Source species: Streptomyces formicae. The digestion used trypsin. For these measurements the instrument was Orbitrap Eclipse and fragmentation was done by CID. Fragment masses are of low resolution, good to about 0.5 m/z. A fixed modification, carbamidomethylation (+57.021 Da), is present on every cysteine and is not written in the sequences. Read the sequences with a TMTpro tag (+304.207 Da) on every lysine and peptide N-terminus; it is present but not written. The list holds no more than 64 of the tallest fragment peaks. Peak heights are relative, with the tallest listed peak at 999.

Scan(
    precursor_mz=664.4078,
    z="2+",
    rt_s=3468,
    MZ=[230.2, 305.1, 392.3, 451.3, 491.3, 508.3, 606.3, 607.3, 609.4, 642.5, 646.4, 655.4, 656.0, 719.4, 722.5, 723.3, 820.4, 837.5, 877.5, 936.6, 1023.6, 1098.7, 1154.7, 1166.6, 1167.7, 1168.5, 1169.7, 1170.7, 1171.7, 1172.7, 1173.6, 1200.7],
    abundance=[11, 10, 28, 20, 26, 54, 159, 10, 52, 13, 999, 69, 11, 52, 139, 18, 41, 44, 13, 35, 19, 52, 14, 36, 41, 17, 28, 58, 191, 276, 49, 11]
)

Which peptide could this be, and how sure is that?
1) SVDLTGK (0.99)

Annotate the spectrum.
392.3 -> b1; 451.3 -> y1; 508.3 -> y2; 606.3 -> b3; 607.3 -> b3 isotope; 609.4 -> y3; 655.4 -> p-H2O^2; 719.4 -> b4; 722.5 -> y4; 723.3 -> y4 isotope; 837.5 -> y5; 877.5 -> b6; 936.6 -> y6

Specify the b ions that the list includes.
b1, b3, b4 and b6.

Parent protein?
Immune inhibitor A (J4032_31565, A0ABY3WVR8), residues 498 to 504; the same sequence is also encoded elsewhere (other genes: 1).

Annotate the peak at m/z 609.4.
m/z 609.4: y3, the last 3 residues (TGK), charge 1+.

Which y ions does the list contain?
y1, y2, y3, y4, y5 and y6.